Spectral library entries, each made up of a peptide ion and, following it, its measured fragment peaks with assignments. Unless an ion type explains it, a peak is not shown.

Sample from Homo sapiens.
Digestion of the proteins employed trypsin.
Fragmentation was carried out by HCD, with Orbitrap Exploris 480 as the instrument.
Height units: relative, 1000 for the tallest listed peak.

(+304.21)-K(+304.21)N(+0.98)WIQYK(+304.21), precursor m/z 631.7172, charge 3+
136.075 | 261 = immonium Y
159.091 | 45 = immonium W
305.214 | 463 = intact tag
369.261 | 90 = b1^2
426.774 | 1000 = b2^2
451.319 | 608 = y1
614.381 | 329 = y2
640.385 | 112 = b5^2
725.414 | 74 = y3-NH3
737.517 | 92 = b1
742.441 | 231 = y3
852.544 | 127 = b2
855.522 | 185 = y4
1038.620 | 62 = b3
1041.602 | 467 = y5
1156.630 | 163 = y6
Probability correct: 0.99

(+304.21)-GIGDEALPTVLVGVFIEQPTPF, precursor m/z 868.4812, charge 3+
120.081 | 116 = immonium F
166.086 | 14 = y1
171.112 | 75 = int. IG
181.097 | 236 = int. PT-H2O
185.165 | 16 = int. VL-CO
199.107 | 114 = int. PT
211.144 | 16 = int. LP
213.159 | 21 = int. VL
215.138 | 17 = int. IE-CO
219.149 | 14 = int. VF-CO
226.118 | 21 = int. QP
233.165 | 59 = int. FI-CO
240.098 | 27 = int. EQ-H2O
243.134 | 25 = int. IE
247.144 | 19 = int. VF
256.165 | 14 = int. VGV
258.108 | 42 = int. EQ
261.160 | 34 = int. FI
263.138 | 695 = y2
270.181 | 50 = int. LVG
280.165 | 148 = int. PTV-H2O
298.176 | 84 = int. PTV
304.165 | 57 = int. GVF
305.214 | 29 = intact tag
309.155 | 16 = int. QPT-H2O
327.166 | 14 = int. QPT
362.235 | 16 = b1
364.186 | 29 = y3
371.192 | 31 = int. IEQ
390.201 | 23 = int. FIE
411.260 | 78 = int. LPTV
417.249 | 25 = int. GVFI
443.229 | 37 = y4-H2O
456.209 | 14 = int. EQPT
461.239 | 54 = y4
475.319 | 35 = b2
510.328 | 26 = int. PTVLV
518.260 | 19 = int. FIEQ
532.341 | 20 = b3
567.349 | 36 = int. PTVLVG
571.283 | 29 = y5-H2O
589.298 | 14 = y5
629.353 | 41 = b4-H2O
647.367 | 83 = b4
776.409 | 167 = b5
819.451 | 30 = a6
847.446 | 527 = b6
932.535 | 62 = a7
942.521 | 18 = b7-H2O
960.530 | 1000 = b7
1140.620 | 58 = b9-H2O
1158.631 | 41 = b9
1239.688 | 16 = b10-H2O
1257.703 | 52 = b10
1370.787 | 20 = b11
Probability correct: 0.99

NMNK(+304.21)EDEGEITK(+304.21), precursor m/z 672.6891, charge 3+
218.095 | 276 = a2
229.064 | 108 = b2-NH3
246.090 | 195 = b2
298.102 | 38 = int. EGE-H2O
302.098 | 52 = int. DEG
305.214 | 311 = intact tag
316.113 | 30 = int. EGE
343.106 | 40 = b3-NH3
360.133 | 45 = b3
396.720 | 45 = b4^2
431.140 | 27 = int. EDEG
451.319 | 451 = y1
534.356 | 48 = y2-H2O
552.366 | 1000 = y2
659.368 | 25 = int. K(+304.21)ED-H2O
665.450 | 416 = y3
676.395 | 85 = int. NK(+304.21)E
677.375 | 89 = int. K(+304.21)ED
678.389 | 39 = int. MNK(+304.21)
775.405 | 37 = b4-NH3
776.481 | 34 = y4-H2O
791.420 | 147 = int. NK(+304.21)ED
794.492 | 98 = y4
806.418 | 34 = int. K(+304.21)EDE
807.432 | 29 = int. MNK(+304.21)E
828.967 | 45 = y9^2
833.503 | 31 = y5-H2O
851.513 | 265 = y5
885.986 | 47 = y10^2
904.448 | 39 = b5-NH3
962.544 | 31 = y6-H2O
980.554 | 87 = y6
1019.477 | 24 = b6-NH3
1036.501 | 47 = b6
1095.581 | 68 = y7
1224.624 | 42 = y8
Probability correct: 0.99